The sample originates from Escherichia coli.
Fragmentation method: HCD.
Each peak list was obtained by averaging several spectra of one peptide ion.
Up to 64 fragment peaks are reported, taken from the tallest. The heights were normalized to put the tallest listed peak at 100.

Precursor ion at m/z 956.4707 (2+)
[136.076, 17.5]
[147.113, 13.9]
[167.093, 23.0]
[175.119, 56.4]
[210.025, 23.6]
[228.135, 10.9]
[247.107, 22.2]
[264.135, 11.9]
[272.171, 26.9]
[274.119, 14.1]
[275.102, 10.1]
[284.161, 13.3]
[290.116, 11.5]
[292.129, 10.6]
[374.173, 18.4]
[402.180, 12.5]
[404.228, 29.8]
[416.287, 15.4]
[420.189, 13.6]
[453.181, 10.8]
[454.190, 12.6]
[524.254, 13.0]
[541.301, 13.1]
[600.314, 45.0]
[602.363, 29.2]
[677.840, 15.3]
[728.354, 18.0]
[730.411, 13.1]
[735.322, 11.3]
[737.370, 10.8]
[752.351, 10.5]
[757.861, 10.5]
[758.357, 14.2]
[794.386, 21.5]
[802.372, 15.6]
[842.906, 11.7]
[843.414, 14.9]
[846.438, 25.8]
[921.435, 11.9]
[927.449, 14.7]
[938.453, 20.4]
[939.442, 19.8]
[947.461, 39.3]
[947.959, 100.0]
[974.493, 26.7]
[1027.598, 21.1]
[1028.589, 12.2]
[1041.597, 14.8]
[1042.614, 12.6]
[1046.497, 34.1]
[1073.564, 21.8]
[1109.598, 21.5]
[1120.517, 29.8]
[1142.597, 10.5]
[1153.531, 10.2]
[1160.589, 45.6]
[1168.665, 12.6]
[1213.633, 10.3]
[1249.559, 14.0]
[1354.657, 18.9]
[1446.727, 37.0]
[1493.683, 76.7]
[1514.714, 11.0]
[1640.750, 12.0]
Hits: {"QVGLC[+57.0215]H[+57.0215]SVQGTAEELAR": 0.99}
Modifications: carbamidomethylation on C5 and carbamidomethylation on H6
Elemental formula: C78H130N26O28S
Calculated monoisotopic mass: 1910.9269 Da
Taxon: Escherichia coli
Residues the ladder does not order: Q1-V2, G3-L4, G10-A16
Fragment ions:
175.119 y1
228.135 b2
677.840 y12^2+
735.322 b6-17
752.351 b6
757.861 y13^2+
758.357 y13^2+ 13C
842.906 y15^2+
843.414 y15^2+ 13C
846.438 y8
921.435 b8-17
938.453 b8
939.442 b8 13C
947.461 parent-18^2+
947.959 parent-17^2+
974.493 y9
1073.564 y10
1142.597 y11-18
1160.589 y11
1354.657 y12
1514.714 y13